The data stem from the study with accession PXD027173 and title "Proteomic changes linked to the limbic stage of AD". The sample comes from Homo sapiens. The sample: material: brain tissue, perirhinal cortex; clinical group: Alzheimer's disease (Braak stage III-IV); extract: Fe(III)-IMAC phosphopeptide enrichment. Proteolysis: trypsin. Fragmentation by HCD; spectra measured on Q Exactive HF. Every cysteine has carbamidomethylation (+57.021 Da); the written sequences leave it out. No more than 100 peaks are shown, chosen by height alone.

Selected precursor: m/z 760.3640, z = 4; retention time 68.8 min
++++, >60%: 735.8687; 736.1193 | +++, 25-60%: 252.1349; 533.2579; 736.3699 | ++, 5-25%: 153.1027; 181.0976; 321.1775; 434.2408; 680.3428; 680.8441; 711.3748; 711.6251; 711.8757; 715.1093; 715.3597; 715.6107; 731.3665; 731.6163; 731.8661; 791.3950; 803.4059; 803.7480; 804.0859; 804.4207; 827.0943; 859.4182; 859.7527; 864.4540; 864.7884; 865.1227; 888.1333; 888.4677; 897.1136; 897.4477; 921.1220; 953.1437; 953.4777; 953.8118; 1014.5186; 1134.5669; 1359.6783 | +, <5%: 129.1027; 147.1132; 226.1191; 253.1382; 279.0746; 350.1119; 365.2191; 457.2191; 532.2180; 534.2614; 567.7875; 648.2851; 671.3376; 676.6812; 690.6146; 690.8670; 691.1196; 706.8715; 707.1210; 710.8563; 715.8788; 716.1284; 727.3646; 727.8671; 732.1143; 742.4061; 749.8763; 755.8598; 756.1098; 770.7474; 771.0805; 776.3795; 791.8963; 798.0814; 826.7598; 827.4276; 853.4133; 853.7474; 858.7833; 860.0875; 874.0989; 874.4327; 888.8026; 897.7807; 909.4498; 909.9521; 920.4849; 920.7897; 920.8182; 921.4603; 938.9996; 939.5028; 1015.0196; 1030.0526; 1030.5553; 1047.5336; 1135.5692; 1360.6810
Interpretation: T[+79.9663]PALS[+79.9663]PQRPLTTQQPQSGTLKDPDSSK
Certainty: firm, 99%
PTMs: phosphorylation on T1 and phosphorylation on S5
Chemical formula: C122H206N36O50P2
Precursor mass error: +3.6 ppm
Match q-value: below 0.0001
Precursor neutral mass: 3037.427 Da
Order taken from the database: P6-R8, P9-L10, T11-Q14, P15-Q16, G18-L20, P23-D24
Annotated peaks: 147.1132 -> y1 +K | 321.1775 -> y3 +SS | 533.2579 -> y5 +PD | 648.2851 -> y6 +D | 776.3795 -> y7 +K | 1047.5336 -> y10 +GTL | 1134.5669 -> y11 +S | 567.7875 -> y11 2+ | 1359.6783 -> y13 +PQ | 680.3428 -> y13 2+ | 909.4498 -> y17 2+ | 1014.5186 -> y19 2+ +PL | 676.6812 -> y19 3+ | 803.7480 -> y22 3+ +PQR | 859.4182 -> y23 3+ +S[+79.9663] | 897.1136 -> y24 3+ +L | 920.7897 -> y25 3+ +A | 953.1437 -> y26 3+ +P | 715.1093 -> y26 4+ | 279.0746 -> b2 +T[+79.9663]P | 350.1119 -> b3 +A | 129.1027 -> y1-H2O | 671.3376 -> y13-H2O 2+ | 181.0976 -> b2-H3PO4 | 252.1349 -> b3-H3PO4 | 365.2191 -> b4-H3PO4 | 532.2180 -> b5-H3PO4 | 457.2191 -> b8-H3PO4 2+ | 727.3646 -> b13-H3PO4 2+ | 791.3950 -> b14-H3PO4 2+ | 735.8687 -> parent-H3PO4 4+ | 755.8598 -> parent-H2O 4+ | 756.1098 -> parent-NH3 4+ | 226.1191 -> internal PQ | 253.1382 -> b3-H3PO4 M+1 | 534.2614 -> y5 M+1 | 680.8441 -> y13 2+ M+1 | 715.3597 -> y26 4+ M+1 | 715.6107 -> y26 4+ M+2 | 727.8671 -> b13-H3PO4 2+ M+1 | 736.1193 -> parent-H3PO4 4+ M+1 | 736.3699 -> parent-H3PO4 4+ M+2 | 791.8963 -> b14-H3PO4 2+ M+1 | 804.0859 -> y22 3+ M+1 | 804.4207 -> y22 3+ M+2 | 859.7527 -> y23 3+ M+1 | 860.0875 -> y23 3+ M+2 | 897.4477 -> y24 3+ M+1 | 897.7807 -> y24 3+ M+2 | 909.9521 -> y17 2+ M+1 | 921.1220 -> y25 3+ M+1 | 921.4603 -> y25 3+ M+2 | 953.4777 -> y26 3+ M+1 | 953.8118 -> y26 3+ M+2 | 1015.0196 -> y19 2+ M+1 | 1135.5692 -> y11 M+1 | 1360.6810 -> y13 M+1